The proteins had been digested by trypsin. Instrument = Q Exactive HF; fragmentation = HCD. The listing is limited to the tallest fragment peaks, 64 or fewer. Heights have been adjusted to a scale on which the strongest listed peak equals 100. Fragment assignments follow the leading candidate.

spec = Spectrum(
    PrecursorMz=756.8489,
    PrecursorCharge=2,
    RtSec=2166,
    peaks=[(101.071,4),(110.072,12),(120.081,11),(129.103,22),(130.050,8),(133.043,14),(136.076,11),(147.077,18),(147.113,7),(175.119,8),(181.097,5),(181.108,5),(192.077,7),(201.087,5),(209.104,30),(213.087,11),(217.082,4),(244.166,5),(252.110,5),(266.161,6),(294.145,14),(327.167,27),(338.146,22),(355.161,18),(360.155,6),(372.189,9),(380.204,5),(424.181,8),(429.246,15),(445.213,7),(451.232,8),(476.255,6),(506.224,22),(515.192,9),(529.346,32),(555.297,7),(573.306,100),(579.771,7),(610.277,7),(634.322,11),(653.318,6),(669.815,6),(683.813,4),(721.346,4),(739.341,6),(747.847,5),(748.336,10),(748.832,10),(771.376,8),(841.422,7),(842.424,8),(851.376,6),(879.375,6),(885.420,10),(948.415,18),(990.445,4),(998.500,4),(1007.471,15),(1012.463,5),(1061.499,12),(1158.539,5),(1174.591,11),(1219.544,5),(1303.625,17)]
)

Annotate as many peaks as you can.
- y1, 147.077
- y2, 294.145
- y4, 506.224
- y5, 634.322
- y6, 771.376
- y7, 885.420
- y8, 998.500
- y9, 1158.539
- y9++, 579.771
- b4, 355.161
- b5, 515.192
- b8, 879.375
- b9, 1007.471
- b11, 1219.544
- b11++, 610.277
- b12++, 683.813
- y1-NH3, 130.050
- b9-NH3, 990.445
- a4, 327.167
- a8, 851.376
- prec-H2O++, 747.847
- prec-NH3++, 748.336
- PDF internal, 360.155
- NHK internal, 380.204
- immonium Q, 101.071
- immonium H, 110.072
- immonium F, 120.081
- immonium C(cam), 133.043
- prec-NH3++ M+1, 748.832

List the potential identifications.
[-17.0265]-QSGVC[+57.0215]LNHKPDFQ (99%)
Likely interfering peptide: AHELLGNWEESAR, charge 2, m/z 756.37; its peaks: y1 175.119, b2 209.104, b3 338.146, b4 451.232, y8 948.415, y9 1061.499, y10 1174.591, y11 1303.625